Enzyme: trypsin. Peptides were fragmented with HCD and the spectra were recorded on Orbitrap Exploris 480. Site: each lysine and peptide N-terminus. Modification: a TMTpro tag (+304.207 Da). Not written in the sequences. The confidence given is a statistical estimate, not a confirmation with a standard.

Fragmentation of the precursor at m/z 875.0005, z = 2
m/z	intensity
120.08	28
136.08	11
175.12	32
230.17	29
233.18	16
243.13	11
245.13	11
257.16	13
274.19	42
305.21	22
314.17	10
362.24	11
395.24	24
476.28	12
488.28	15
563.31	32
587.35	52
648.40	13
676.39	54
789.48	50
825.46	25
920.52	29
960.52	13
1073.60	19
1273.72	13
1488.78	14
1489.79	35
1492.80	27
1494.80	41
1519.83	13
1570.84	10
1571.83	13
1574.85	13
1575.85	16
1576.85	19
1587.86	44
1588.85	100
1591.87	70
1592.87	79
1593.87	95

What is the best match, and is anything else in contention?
{"GNSIIMLEALERV": "99%"}

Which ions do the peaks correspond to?
y2 +RV: 274.19
y5 +ALE: 587.35
y8 +MLE: 960.52
y9 +I: 1073.60
y11 +SI: 1273.72
b1 +G: 362.24
b2 +N: 476.28
b3 +S: 563.31
b4 +I: 676.39
b5 +I: 789.48
b6 +M: 920.52
y2-NH3: 257.16
a4: 648.40
internal LEA: 314.17
intact tag: 305.21

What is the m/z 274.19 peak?
The peak at m/z 274.19 is the ion y2, which here means the last 2 residues (RV), charge 1+.

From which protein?
Putative small nuclear ribonucleoprotein G-like protein 15 (SNRPGP15, A8MWD9), residues 64 to 76; the same sequence is also encoded elsewhere (other genes: 1).